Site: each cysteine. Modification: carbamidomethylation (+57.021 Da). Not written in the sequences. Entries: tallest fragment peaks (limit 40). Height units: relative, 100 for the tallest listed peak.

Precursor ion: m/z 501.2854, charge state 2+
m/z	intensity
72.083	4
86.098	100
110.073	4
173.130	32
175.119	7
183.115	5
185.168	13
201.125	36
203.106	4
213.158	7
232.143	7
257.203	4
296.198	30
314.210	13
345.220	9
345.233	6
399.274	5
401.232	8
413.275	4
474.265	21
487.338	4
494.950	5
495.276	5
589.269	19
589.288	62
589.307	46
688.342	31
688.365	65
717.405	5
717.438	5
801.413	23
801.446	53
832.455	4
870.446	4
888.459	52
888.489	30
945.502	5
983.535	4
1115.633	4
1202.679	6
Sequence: LSLVDELGR
Certainty: near certain, 99%
Precursor mass error: +0.9 ppm; Explained intensity: 66%; Neutral mass: 1000.556 Da
Assigned peaks: V immonium (72.083), L/I immonium (86.098), a2+ (173.130), y1+ (175.119), b2-H2O+ (183.115), b2+ (201.125), internal LV (213.158), y2+ (232.143), b3-H2O+ (296.198), b3+ (314.210), y3+ (345.220), y7++ (401.232), b4+ (413.275), y4+ (474.265), y5+ (589.288), y6+ (688.365), y7+ (801.446), y8+ (888.489)

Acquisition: Derived from Streptomyces globisporus. Conditions of this sample: material: mycelium; setting: rhizosphere isolate of wild medicinal plants; medium: ISP-4 broth; time: 3 days growth; extract: intracellular proteins, tryptic digest. Peptides were generated by digestion with trypsin. Instrument = TripleTOF 5600.